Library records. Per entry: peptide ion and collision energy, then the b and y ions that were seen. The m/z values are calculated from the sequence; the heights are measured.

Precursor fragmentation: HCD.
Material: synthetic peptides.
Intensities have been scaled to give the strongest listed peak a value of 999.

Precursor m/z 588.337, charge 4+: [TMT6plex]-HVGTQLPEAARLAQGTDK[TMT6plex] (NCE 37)
[262.163, 60] b3^2
[312.687, 60] b4^2
[367.229, 170] b1
[376.276, 290] y1
[376.716, 240] b5^2
[466.298, 80] b2
[491.303, 50] y2
[495.946, 60] y12^3
[523.319, 80] b3
[559.330, 20] y8^2
[567.991, 20] b14^3
[592.350, 30] y3
[594.849, 50] y9^2
[617.343, 20] b10^2
[624.367, 130] b4
[630.367, 230] y10^2
[649.372, 70] y4
[694.888, 210] y11^2
[695.394, 160] b11^2
[743.415, 999] y12^2
[752.425, 220] b5
[777.430, 100] y5
[799.957, 80] y13^2
[848.468, 30] y6
[865.509, 70] b6
[961.552, 30] y7
[962.562, 20] b7

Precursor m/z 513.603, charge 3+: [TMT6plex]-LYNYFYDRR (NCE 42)
[166.114, 839] y2^2
[175.119, 949] y1
[223.627, 110] y3^2
[305.159, 60] y4^2
[331.220, 250] y2
[343.254, 799] b1
[378.693, 50] y5^2
[446.247, 40] y3
[460.225, 30] y6^2
[506.318, 699] b2
[517.246, 40] y7^2
[598.778, 120] y8^2
[609.310, 30] y4
[620.361, 999] b3
[783.424, 180] b4
[930.492, 30] b5
[1208.583, 30] b7

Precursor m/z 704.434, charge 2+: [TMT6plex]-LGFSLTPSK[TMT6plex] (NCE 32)
[343.254, 410] b1
[376.276, 190] y1
[400.276, 190] b2
[463.308, 40] y2
[547.344, 270] b3
[560.361, 999] y3
[634.376, 240] b4
[661.408, 400] y4
[747.460, 310] b5
[774.492, 160] y5
[848.508, 609] b6
[861.524, 290] y6
[1008.593, 110] y7
[1032.593, 60] b8
[1065.614, 430] y8

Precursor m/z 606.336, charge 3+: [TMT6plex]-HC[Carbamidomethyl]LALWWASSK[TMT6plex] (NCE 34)
[264.134, 50] b2^2
[320.676, 170] b3^2
[356.194, 450] b4^2
[367.229, 60] b1
[376.276, 230] y1
[412.736, 200] b5^2
[463.308, 310] y2
[505.776, 230] b6^2
[527.260, 80] b2
[550.340, 999] y3
[598.815, 100] b7^2
[621.377, 979] y4
[634.334, 20] b8^2
[640.344, 90] b3
[711.381, 450] b4
[807.456, 370] y5
[824.465, 739] b5
[993.536, 40] y6
[1010.544, 210] b6

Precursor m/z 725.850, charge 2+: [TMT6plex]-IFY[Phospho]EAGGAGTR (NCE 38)
[175.119, 629] y1
[276.167, 150] y2
[333.188, 260] y3
[343.254, 999] b1
[404.225, 170] y4
[461.247, 230] y5
[490.323, 430] b2
[518.268, 360] y6
[589.305, 579] y7
[718.348, 230] y8
[733.352, 230] b3
[862.395, 440] b4
[933.432, 260] b5
[961.378, 170] y9
[990.453, 200] b6
[1047.475, 270] b7
[1108.446, 609] y10
[1118.512, 220] b8
[1175.534, 80] b9

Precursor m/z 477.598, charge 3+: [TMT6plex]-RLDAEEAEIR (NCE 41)
[175.119, 549] y1
[193.639, 190] b1^2
[288.203, 859] y2
[307.695, 999] b3^2
[343.213, 20] b4^2
[386.271, 60] b1
[407.735, 330] b5^2
[417.246, 110] y3
[472.256, 669] b6^2
[488.283, 290] y4
[499.355, 20] b2
[507.775, 350] b7^2
[572.296, 200] b8^2
[614.382, 80] b3
[617.325, 240] y5
[746.368, 120] y6
[814.462, 70] b5
[817.405, 240] y7
[932.432, 50] y8
[943.505, 130] b6
[1014.542, 70] b7
[1045.516, 50] y9
[1143.584, 30] b8

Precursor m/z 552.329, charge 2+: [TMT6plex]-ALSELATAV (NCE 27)
[118.086, 184] y1
[189.123, 605] y2
[290.171, 263] y3
[501.323, 105] b3
[630.366, 894] b4
[743.450, 973] b5
[814.487, 999] b6
[915.535, 579] b7
[986.572, 131] b8

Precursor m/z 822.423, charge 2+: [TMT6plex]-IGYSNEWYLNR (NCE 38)
[175.119, 949] y1
[289.162, 200] y2
[343.254, 579] b1
[400.276, 470] b2
[402.246, 170] y3
[563.339, 370] b3
[565.309, 210] y4
[650.371, 210] b4
[751.389, 569] y5
[764.414, 370] b5
[880.431, 80] y6
[893.457, 999] b6
[994.474, 100] y7
[1079.536, 310] b7
[1081.506, 200] y8
[1242.599, 120] b8
[1244.569, 100] y9
[1301.591, 350] y10

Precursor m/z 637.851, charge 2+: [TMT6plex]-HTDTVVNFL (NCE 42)
[132.102, 60] y1
[279.170, 220] y2
[342.679, 649] b4^2
[367.229, 330] b1
[392.214, 130] b5^2
[468.277, 110] b2
[583.304, 859] b3
[684.351, 999] b4
[783.420, 659] b5
[882.488, 160] b6
[996.531, 130] b7